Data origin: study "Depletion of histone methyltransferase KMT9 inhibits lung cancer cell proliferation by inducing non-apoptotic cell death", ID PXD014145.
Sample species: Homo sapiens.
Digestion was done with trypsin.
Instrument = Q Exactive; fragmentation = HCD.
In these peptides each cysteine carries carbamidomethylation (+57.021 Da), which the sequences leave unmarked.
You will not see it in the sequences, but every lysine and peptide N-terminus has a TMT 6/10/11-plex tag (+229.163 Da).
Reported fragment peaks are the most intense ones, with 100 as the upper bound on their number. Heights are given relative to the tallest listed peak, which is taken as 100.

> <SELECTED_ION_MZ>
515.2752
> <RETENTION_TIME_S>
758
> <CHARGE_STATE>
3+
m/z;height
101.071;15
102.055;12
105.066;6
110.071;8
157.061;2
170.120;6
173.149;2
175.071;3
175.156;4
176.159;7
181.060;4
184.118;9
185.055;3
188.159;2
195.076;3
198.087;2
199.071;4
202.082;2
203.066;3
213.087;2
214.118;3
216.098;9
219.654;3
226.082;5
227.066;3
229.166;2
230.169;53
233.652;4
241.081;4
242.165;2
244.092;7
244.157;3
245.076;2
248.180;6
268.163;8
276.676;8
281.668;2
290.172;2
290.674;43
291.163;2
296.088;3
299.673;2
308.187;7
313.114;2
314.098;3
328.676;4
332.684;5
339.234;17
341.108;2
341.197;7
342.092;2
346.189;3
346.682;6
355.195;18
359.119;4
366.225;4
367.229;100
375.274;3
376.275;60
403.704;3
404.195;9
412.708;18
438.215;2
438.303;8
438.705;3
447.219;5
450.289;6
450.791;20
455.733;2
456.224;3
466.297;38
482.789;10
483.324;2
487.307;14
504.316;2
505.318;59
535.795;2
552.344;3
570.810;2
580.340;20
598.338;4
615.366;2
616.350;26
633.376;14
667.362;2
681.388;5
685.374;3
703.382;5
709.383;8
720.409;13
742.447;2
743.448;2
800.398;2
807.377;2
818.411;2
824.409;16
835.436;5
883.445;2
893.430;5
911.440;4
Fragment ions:
376.275 y1
505.318 y2
633.376 y3
720.409 y4
835.436 y5
367.229 b1
184.118 b1^2
466.297 b2
233.652 b2^2
580.340 b3
290.674 b3^2
709.383 b4
355.195 b4^2
824.409 b5
412.708 b5^2
911.440 b6
456.224 b6^2
487.307 y2-18
244.157 y2-18^2
615.366 y3-18
616.350 y3-17
308.187 y3-18^2
703.382 y4-17
818.411 y5-17
281.668 b3-18^2
346.189 b4-18^2
346.682 b4-17^2
807.377 b5-17
403.704 b5-18^2
404.195 b5-17^2
893.430 b6-18
447.219 b6-18^2
339.234 a1
438.303 a2
552.344 a3
681.388 a4
883.445 a6
175.071 internal-DS-28
185.055 internal-DS-18
198.087 internal-SQ-18
203.066 internal-DS
214.118 internal-VN
216.098 internal-SQ
226.082 internal-NE-18
227.066 internal-ED-18
244.092 internal-NE
245.076 internal-ED
341.108 internal-NED-18
359.119 internal-NED
101.071 immonium Q
102.055 immonium E
110.071 immonium H
230.169 whole tag
Proposed peptide: HVNEDSQEK
Confidence in the match: 0.99
Modifications: only the fixed ones | Molecular formula: C59[13C]8H108N16[15N]2O23 | Precursor mass error: -0.4 ppm | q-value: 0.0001 | Neutral mass: 1542.804 Da